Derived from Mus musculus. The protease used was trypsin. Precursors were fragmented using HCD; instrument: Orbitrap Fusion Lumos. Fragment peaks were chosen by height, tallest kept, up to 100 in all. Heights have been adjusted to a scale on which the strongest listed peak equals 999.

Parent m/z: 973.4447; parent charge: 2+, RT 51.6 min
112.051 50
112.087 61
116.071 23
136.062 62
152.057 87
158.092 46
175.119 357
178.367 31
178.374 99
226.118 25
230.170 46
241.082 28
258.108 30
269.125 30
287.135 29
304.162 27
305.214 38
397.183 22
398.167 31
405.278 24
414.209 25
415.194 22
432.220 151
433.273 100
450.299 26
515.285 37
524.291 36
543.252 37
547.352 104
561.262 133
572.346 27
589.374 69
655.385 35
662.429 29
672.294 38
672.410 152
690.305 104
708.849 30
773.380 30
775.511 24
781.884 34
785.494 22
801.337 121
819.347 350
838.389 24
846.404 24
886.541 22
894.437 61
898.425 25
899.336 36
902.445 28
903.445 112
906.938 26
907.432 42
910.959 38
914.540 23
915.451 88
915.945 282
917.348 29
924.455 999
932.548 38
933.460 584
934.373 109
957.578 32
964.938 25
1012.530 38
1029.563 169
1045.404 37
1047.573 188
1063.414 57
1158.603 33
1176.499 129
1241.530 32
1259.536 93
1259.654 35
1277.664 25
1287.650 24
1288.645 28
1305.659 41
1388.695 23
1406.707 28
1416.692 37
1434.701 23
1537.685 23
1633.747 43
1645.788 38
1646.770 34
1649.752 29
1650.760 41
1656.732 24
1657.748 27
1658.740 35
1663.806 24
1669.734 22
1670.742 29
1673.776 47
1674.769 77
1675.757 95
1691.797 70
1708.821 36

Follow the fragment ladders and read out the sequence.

The precursor appears at m/z 973.4447 with charge 2+; its neutral mass is 1944.875 Da.

Here is the y series, read from the C-terminus and starting from water plus a proton (19.018):
y1 175.119: +156.101 = R
y2 304.162: +129.043 = E
y3 432.220: +128.058 = Q
y4 561.262: +129.042 = E
y5 690.305: +129.043 = E
y6 819.347: +129.042 = E
y7 934.373: +115.026 = D
y8 1063.414: +129.041 = E
y9 1176.499: +113.085 = L/I
End of the y ladder to MH+: 769.38 = a gap of unknown composition

b ions in order from the N-terminus, measured from a proton (1.007):
b1 433.273: +432.266 = Q with the terminal +304.21
b2 589.374: +156.101 = R

b 589.374 plus y 1176.499 differs from the neutral mass plus two protons by 181.02 = T(+79.97)

The peptide matched here is (tmtpro)-QRT(ph)LEDEEEQER; its mass is calculated as 1944.875 Da. Caveat: nothing in these steps tells L from I.

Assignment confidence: near certain
Fragment assignments:
| m/z | ion |
|---|---|
| 112.087 | imm R-NH3 |
| 158.092 | y(1)-NH3 |
| 175.119 | y(1) |
| 258.108 | internal EQ |
| 287.135 | y(2)-NH3 |
| 304.162 | y(2) |
| 305.214 | tag ion |
| 405.278 | a(1) |
| 414.209 | y(3)-H2O |
| 415.194 | y(3)-NH3 |
| 432.220 | y(3) |
| 433.273 | b(1) |
| 515.285 | b(6)-H3PO4²⁺ |
| 543.252 | y(4)-H2O |
| 561.262 | y(4) |
| 572.346 | b(2)-NH3 |
| 589.374 | b(2) |
| 672.294 | y(5)-H2O |
| 672.410 | b(3)-H3PO4 |
| 690.305 | y(5) |
| 708.849 | b(9)-H3PO4²⁺ |
| 785.494 | b(4)-H3PO4 |
| 801.337 | y(6)-H2O |
| 819.347 | y(6) |
| 914.540 | b(5)-H3PO4 |
| 917.348 | y(7)-NH3 |
| 924.455 | precursor-H3PO4²⁺ |
| 934.373 | y(7) |
| 964.938 | precursor-NH3²⁺ |
| 1029.563 | b(6)-H3PO4 |
| 1045.404 | y(8)-H2O |
| 1063.414 | y(8) |
| 1158.603 | b(7)-H3PO4 |
| 1176.499 | y(9) |
| 1259.536 | y(10)-H3PO4 |
| 1287.650 | b(8)-H3PO4 |
| 1288.645 | b(8)-H3PO4 M+1 |
| 1416.692 | b(9)-H3PO4 |